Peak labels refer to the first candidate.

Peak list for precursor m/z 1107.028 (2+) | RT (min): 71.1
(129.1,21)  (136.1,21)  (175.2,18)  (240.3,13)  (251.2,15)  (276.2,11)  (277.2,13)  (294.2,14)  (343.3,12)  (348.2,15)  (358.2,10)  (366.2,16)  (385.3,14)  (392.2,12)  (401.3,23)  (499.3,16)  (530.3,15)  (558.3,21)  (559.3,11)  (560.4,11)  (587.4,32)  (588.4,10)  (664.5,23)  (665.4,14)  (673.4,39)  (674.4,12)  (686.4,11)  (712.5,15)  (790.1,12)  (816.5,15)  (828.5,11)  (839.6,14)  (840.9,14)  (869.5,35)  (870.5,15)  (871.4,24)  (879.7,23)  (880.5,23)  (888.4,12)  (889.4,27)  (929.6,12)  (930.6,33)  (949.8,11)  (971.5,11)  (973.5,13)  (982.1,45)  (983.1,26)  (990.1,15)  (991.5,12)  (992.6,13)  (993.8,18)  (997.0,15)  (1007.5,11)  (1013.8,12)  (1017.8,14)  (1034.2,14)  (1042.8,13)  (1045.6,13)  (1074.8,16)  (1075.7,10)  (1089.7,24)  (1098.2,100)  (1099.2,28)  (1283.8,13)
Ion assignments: 175.2 -> y1 +R; 401.3 -> y3 +LL; 587.4 -> y5 +AD; 816.5 -> y8 +GGD; 930.6 -> y9 +N; 1045.6 -> y10 +D; 828.5 -> y15++; 358.2 -> b3 +KQT; 558.3 -> b5 +SL; 673.4 -> b6 +N[Deamidated]; 499.3 -> y4-NH3; 240.3 -> b2-NH3; 712.5 -> b7-H2O; 530.3 -> a5; 1098.2 -> p-H2O++; 136.1 -> immonium Y; 588.4 -> y5 isotope; 674.4 -> b6 isotope
Top candidate: KQTSLN[Deamidated]GFYQDNGGDADLLR (95%)
Mods: deamidation on N6
Elemental formula: C94H145N27O35
Explained intensity: 35%
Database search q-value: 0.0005
Neutral mass: 2212.041 Da
Stretches of unproven order: K1-T3, S4-L5, G7-Q10, G13-D15, A16-D17

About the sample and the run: Protease for the digest: trypsin. Acquisition details: instrument Orbitrap Fusion, fragmentation HCD. Fragment masses are of low resolution, good to about 0.5 m/z.